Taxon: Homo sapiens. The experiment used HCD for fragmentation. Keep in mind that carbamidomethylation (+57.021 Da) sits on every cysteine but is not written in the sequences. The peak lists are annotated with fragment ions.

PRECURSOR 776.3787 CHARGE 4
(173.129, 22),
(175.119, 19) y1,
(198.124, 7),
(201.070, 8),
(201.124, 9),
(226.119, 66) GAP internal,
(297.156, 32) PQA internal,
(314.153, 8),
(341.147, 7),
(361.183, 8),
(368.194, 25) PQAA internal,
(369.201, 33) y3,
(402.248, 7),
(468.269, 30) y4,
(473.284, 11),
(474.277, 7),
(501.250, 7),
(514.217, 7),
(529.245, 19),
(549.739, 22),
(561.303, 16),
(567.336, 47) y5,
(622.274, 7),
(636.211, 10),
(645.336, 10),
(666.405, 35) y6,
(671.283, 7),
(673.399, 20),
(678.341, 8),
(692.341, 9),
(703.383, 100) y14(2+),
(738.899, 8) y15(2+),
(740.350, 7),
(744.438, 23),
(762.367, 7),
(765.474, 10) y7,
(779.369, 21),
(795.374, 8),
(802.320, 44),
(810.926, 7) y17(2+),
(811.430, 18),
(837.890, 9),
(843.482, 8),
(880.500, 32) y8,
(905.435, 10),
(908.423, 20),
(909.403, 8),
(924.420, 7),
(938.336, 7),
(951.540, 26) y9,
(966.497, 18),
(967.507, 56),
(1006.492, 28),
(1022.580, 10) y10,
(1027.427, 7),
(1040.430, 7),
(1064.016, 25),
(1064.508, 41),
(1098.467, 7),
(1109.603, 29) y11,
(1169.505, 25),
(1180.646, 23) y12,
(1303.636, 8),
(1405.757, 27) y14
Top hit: PADSGWMPQAAPCLSGAPQASAADVVVVHGR
Assignment confidence: high
Chemical formula: C133H208N40O42S2; Theoretical neutral mass: 3101.4811 Da; Mass error: +1.5 ppm; Intensity explained: 46%; Protein: 3-ketoacyl-CoA thiolase, peroxisomal (ACAA1, P09110); Organism: Homo sapiens; Neutral mass: 3101.486 Da